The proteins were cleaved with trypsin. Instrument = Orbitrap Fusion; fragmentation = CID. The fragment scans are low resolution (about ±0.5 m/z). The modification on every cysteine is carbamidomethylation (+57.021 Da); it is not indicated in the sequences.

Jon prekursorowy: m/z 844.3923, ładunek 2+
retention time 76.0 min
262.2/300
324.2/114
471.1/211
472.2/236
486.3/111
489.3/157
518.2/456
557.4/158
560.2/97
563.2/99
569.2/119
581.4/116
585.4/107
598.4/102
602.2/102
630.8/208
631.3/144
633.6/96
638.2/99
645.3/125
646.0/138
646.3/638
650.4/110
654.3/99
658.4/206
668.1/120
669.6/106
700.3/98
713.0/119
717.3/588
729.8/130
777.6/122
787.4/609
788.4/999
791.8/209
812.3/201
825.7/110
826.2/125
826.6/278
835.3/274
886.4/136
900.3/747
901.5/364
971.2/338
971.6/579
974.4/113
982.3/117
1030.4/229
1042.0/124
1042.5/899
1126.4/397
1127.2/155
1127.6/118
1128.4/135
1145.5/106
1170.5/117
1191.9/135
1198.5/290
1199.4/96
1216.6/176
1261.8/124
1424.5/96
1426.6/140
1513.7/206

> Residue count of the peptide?
Residues: 16.

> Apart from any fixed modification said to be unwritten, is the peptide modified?
Yes. To report: acetylation on the N-terminus.

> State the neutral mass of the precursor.
With 1.00728 as the proton mass, (m/z − 1.00728) × 2 = 1686.770 Da.

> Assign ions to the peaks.
262.2 = y2, 518.2 = y4, 646.3 = y5, 717.3 = y6, 788.4 = y7, 901.5 = y8, 1030.4 = y9, 1216.6 = y11, 472.2 = b5, 787.4 = b8, 900.3 = b9, 971.6 = b10, 1042.5 = b11, 1170.5 = b12, 1426.6 = b14, 1513.7 = b15, 700.3 = y6-NH3, 569.2 = b6-H2O, 658.4 = b7 or y12++, 835.3 = p-H2O++

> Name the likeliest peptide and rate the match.
[+42.0106]-SAGDVDAEIAAQQQSR [0.99]

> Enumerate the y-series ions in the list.
y2, y4, y5, y6, y7, y8, y9 and y11.